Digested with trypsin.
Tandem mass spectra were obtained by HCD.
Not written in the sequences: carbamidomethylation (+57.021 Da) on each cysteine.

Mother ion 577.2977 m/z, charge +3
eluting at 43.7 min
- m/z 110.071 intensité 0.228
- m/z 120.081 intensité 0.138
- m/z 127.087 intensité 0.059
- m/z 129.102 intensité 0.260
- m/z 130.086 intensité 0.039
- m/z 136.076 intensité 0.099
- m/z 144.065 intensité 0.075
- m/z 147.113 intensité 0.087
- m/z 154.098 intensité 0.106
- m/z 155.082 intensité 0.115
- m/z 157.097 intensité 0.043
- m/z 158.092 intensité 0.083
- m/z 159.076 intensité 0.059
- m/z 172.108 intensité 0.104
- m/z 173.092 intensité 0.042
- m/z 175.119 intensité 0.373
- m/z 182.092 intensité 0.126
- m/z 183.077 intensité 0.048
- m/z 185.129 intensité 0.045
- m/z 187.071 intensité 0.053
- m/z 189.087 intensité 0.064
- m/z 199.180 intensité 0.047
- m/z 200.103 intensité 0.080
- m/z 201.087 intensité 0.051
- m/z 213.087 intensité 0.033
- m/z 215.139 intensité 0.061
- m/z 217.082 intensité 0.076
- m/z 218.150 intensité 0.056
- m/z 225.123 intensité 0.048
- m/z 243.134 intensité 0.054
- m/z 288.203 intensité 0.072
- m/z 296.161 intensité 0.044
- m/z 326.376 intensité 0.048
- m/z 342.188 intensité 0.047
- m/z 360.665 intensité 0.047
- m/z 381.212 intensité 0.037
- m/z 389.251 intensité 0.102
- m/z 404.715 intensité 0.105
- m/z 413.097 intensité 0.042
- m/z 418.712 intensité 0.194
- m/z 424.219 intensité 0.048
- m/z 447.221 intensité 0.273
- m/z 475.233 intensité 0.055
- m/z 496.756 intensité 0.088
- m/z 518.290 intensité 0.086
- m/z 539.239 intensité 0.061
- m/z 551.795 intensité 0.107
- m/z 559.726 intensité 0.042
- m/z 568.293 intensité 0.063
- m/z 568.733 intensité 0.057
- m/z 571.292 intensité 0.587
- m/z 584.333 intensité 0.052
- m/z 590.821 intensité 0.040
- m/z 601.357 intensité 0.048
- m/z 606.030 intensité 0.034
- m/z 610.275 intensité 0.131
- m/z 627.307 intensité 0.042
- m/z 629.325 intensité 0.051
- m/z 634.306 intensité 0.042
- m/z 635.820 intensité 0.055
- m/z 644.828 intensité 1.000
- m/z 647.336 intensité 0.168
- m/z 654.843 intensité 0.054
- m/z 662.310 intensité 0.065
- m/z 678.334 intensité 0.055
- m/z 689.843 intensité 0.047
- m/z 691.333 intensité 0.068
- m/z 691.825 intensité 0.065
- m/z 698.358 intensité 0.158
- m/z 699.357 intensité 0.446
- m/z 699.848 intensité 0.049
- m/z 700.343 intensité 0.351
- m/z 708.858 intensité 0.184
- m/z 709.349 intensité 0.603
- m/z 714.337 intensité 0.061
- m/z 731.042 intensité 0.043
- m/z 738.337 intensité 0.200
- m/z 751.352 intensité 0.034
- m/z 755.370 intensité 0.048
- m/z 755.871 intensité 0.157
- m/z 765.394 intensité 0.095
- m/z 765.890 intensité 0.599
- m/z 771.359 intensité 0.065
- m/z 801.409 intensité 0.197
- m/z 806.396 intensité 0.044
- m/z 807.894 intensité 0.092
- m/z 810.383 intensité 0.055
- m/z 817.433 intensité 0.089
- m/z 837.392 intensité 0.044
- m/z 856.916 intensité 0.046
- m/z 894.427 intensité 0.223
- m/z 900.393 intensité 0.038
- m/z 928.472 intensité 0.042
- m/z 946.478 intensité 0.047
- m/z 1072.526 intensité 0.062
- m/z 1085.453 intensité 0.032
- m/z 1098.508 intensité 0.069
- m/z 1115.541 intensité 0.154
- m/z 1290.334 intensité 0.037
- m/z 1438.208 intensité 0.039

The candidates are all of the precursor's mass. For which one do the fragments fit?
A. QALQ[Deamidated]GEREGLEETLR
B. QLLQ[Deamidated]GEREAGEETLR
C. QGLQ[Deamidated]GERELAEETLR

QALQ[Deamidated]GEREGLEETLR, option A.

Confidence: 0.99
Identified fragments: 644.828 y11 2+; 709.349 y12 2+; 765.890 y13 2+; 571.292 precursor-H2O 3+; 175.119 y1; 700.343 y12-H2O 2+; 801.409 y14 2+; 647.336 y5; 182.092 b2-H2O; 551.795 y9 2+; 172.108 a2; 389.251 y3; 817.433 y7; 518.290 y4; 158.092 y1-NH3; 200.103 b2; 288.203 y2; 662.310 b12-H2O 2+; 215.139 int(TL); 159.076 int(Q[Deamidated]G-CO); 635.820 y11-H2O 2+; 243.134 int(LQ[Deamidated]); 187.071 int(Q[Deamidated]G); 629.325 y5-H2O; 424.219 b4-H2O; 183.077 b2-NH3; 946.478 y8; 185.129 int(AL); 296.161 b3-NH3; 928.472 y8-H2O